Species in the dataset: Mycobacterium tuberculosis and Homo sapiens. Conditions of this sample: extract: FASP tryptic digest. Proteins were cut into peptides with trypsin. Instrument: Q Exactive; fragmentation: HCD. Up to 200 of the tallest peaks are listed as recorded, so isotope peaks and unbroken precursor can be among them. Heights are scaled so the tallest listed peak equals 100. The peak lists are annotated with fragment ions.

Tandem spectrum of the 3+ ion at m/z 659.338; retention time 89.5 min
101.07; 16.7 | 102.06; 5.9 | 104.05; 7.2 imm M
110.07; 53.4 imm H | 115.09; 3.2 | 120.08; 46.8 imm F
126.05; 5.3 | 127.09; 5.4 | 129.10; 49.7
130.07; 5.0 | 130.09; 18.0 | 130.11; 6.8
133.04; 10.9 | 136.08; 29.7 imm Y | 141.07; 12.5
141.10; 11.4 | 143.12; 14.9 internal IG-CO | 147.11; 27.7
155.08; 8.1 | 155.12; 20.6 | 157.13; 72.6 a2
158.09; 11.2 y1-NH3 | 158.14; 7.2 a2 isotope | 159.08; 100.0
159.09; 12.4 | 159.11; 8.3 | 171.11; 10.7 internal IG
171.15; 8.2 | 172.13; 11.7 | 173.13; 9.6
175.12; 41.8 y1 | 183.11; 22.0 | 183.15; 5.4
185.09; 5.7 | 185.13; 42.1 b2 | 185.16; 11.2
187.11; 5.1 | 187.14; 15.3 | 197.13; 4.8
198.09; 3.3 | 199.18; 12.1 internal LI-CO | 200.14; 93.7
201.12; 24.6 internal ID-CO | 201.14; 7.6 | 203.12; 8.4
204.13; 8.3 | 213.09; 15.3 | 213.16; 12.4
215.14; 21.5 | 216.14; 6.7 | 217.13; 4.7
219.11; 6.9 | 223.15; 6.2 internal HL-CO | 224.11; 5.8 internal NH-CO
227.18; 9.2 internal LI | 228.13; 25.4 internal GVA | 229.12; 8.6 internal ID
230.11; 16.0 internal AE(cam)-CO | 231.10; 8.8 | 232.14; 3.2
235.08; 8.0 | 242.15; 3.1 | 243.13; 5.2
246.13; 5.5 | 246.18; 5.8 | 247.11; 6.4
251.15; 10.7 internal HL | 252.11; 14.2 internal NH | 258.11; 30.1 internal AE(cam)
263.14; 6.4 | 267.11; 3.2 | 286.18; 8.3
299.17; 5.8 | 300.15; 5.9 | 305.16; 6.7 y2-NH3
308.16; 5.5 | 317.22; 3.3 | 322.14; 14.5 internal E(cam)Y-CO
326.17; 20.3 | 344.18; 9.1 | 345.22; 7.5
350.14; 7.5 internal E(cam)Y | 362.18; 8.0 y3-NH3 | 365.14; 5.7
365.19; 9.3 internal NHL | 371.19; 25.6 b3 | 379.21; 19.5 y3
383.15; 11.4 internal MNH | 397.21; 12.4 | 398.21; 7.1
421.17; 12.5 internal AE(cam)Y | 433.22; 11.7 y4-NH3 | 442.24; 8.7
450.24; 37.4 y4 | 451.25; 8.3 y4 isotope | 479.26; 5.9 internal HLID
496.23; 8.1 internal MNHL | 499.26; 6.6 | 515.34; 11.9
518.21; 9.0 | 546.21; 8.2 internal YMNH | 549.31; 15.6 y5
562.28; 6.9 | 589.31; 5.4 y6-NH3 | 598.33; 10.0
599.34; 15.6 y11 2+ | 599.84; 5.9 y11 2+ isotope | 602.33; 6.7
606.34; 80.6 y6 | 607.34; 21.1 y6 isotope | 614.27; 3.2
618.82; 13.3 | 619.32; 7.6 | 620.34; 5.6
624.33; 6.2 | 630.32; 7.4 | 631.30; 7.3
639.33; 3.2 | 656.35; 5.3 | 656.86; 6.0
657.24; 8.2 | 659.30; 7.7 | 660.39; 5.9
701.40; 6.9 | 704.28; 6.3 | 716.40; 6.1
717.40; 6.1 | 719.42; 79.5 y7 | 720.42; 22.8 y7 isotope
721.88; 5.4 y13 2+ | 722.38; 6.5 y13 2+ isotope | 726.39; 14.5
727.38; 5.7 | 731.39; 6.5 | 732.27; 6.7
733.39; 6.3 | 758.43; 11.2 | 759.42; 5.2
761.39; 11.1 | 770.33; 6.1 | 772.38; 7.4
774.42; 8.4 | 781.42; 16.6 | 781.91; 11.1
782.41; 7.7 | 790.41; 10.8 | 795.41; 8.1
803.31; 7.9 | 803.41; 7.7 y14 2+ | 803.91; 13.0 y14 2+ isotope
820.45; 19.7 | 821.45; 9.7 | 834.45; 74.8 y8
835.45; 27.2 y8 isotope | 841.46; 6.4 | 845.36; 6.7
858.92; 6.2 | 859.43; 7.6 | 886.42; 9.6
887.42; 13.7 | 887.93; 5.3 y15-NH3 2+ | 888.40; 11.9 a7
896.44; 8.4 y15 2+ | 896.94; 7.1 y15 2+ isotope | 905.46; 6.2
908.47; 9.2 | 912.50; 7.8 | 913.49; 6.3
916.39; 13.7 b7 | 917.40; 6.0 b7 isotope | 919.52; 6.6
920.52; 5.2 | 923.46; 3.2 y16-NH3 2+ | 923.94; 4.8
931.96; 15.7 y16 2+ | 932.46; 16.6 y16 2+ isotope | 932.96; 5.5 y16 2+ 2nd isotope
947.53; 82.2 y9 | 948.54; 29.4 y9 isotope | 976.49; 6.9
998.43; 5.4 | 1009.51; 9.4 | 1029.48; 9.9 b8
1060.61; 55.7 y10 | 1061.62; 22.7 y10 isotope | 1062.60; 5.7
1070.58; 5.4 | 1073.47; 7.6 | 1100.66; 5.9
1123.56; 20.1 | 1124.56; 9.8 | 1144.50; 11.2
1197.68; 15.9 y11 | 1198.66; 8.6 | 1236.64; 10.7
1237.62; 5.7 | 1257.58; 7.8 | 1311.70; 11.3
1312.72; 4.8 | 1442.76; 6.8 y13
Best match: IAE(cam)YMNHLIDIGVAGFR
Estimated confidence: 90%
Formula: C89H138N24O25S | Bonds covered: 14 of 16 | Observed mass: 1974.992 Da | Stretches of unproven order: M5-N6, G15-F16